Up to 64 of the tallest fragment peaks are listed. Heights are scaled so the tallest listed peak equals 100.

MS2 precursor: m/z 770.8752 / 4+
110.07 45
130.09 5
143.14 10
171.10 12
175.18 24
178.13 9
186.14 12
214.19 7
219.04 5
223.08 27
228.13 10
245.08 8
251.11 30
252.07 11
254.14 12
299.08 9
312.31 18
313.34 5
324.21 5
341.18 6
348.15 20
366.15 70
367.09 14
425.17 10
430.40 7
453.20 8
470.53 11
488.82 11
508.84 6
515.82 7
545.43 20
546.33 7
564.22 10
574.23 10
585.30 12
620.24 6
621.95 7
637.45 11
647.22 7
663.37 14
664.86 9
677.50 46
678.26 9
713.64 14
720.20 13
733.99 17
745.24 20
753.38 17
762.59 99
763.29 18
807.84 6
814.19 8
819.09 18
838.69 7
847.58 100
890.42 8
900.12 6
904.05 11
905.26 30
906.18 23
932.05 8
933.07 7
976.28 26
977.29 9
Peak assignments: 175.18: y1, 312.31: y2, 425.17: y3, 585.30: y4, 745.24: y5, 905.26: y6, 453.20: y6^2, 976.28: y7, 488.82: y7^2, 545.43: y8^2, 807.84: y14^2, 251.11: b2, 366.15: b3, 515.82: b9^2, 564.22: b10^2, 677.50: b12^2, 733.99: b13^2, 762.59: b14^2, 819.09: b15^2, 847.58: b16^2, 904.05: b17^2, 664.86: b19^3, 348.15: b3-H2O, 753.38: b14-H2O^2, 223.08: a2, 110.07: imm H, 367.09: b3 isotope, 977.29: y7 isotope
Best hit: HLDPRPGPC[+57.0215]PPELGLGLGQLAC[+57.0215]C[+57.0215]C[+57.0215]LHR [high, 99%]
Monoisotopic mass: 3079.4725 Da
Precursor error: -0.3 ppm
Cleavages seen: 18 of 26
Stretches of unproven order: H1-L2, P4-C9, P11-E12, G18-Q19

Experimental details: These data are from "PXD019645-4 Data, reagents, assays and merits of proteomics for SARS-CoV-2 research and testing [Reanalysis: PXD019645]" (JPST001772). Cleavage enzyme: trypsin. Instrument = Orbitrap Fusion Lumos. Fragment m/z values are accurate only to about 0.5.